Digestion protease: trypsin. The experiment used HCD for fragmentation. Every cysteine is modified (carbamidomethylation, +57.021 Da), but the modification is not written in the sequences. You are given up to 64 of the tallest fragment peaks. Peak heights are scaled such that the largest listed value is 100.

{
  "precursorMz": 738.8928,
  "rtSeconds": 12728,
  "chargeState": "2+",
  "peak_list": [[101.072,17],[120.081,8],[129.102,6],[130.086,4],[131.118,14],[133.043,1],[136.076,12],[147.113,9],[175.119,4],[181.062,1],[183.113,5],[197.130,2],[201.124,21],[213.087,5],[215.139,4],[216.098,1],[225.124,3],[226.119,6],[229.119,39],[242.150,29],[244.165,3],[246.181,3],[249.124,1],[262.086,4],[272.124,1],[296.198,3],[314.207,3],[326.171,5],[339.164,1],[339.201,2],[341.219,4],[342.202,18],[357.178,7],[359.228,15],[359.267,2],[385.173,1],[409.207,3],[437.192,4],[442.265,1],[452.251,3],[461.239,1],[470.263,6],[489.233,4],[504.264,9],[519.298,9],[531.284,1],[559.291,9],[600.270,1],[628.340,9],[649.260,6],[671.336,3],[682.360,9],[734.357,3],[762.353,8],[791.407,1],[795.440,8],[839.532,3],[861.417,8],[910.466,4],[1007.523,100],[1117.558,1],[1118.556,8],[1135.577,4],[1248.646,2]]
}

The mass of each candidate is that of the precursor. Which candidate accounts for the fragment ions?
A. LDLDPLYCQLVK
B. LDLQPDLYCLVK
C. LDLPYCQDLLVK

Pick B, LDLQPDLYCLVK.

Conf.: 99%
What each peak is: 101.072 is Q immonium | 129.102 is y1-H2O | 130.086 is y1-NH3 | 133.043 is C(cam) immonium | 136.076 is Y immonium | 147.113 is y1 | 201.124 is a2 | 213.087 is PD internal | 226.119 is QP internal | 229.119 is b2 | 242.150 is LQ internal | 246.181 is y2 | 314.207 is a3 | 326.171 is PDL internal | 339.201 is LQP internal | 342.202 is b3 | 357.178 is DLQ internal | 359.267 is y3 | 442.265 is a4 | 452.251 is b4-H2O | 470.263 is b4 | 489.233 is PDLY internal | 504.264 is y8²⁺ | 519.298 is y4 | 559.291 is y9-H2O²⁺ | 682.360 is y5 | 762.353 is PDLYCL internal | 910.466 is y7 | 1007.523 is y8 | 1117.558 is y9-H2O | 1118.556 is y9-NH3 | 1135.577 is y9 | 1248.646 is y10